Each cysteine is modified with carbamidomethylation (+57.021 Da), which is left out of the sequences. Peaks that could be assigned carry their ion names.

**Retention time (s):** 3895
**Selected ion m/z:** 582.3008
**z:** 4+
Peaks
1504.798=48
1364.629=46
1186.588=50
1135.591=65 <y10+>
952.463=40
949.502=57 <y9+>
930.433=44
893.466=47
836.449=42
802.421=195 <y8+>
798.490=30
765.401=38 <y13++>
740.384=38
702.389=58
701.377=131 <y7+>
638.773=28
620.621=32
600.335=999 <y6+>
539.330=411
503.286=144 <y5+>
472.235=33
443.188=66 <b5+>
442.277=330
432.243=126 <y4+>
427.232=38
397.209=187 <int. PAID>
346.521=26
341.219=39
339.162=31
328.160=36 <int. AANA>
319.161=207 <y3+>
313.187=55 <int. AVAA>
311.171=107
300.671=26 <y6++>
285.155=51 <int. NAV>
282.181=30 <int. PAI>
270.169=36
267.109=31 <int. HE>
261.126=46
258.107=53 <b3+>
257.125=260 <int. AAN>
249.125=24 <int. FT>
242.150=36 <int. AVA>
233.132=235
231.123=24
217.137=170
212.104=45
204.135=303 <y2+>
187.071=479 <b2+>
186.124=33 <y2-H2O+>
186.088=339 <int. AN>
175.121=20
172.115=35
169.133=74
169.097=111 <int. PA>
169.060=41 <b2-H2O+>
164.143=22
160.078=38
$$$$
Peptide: DAANAVAAIKHEWFTTPAIDGK
Confidence in the match: firm, 99%
Runners-up: none in contention
Mods: none | Formula: C105H160N28O32 | Precursor mass error: -0.5 ppm | Intensity explained: 65% | Bond coverage: 13 of 21 | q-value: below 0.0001 | Protein match: Leukotriene A-4 hydrolase homolog (SMACR_09169, A0A8S9A0X3) | Protein's organism: Sordaria macrospora | Stretches of unproven order: D1-A2, N4-A5, V6-I9, K10-E12, G21-K22

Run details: The sample under study is from Sordaria macrospora. Conditions of this sample: strain: R19027 (wild type); genotype: wild type; genome: PRJNA391581; material: mycelium; time: 7 days; medium: BMM liquid medium; method: trypsin digestion, pH 8. Proteolysis: trypsin.